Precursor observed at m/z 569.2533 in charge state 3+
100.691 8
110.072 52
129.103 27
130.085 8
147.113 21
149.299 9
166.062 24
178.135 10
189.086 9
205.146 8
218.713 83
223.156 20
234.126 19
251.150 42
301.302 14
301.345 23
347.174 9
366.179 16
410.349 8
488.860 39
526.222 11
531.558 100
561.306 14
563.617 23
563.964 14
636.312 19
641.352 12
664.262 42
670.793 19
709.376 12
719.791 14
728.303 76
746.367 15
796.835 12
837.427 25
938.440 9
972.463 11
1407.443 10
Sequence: LHDMEMERDMDRK (probable, 90%)
Monoisotopic mass: 1704.7382 Da
Precursor mass error: -0.1 ppm
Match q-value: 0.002
From protein: Girdin (Ccdc88a, Q5SNZ0)
Protein's organism: Mus musculus
Precursor neutral mass: 1704.738 Da
Residues whose order the peaks leave open: M4-R12
Annotation:
- y12^3, 531.558
- y11^2, 728.303
- H immonium, 110.072
- b2, 251.150
- y1-18, 129.103
- y1, 147.113
- a2, 223.156
- y10^2, 670.793
- b3, 366.179
- y11-17^2, 719.791
- y12^2, 796.835
- y1-17, 130.085

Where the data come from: The sample derives from Mus musculus. Sample conditions: strain: C57BL/10J; extract: SDS lysate, MED FASP LysC and trypsin digest. Cleavage enzyme: trypsin. Fragmentation: HCD; instrument: Q Exactive HF.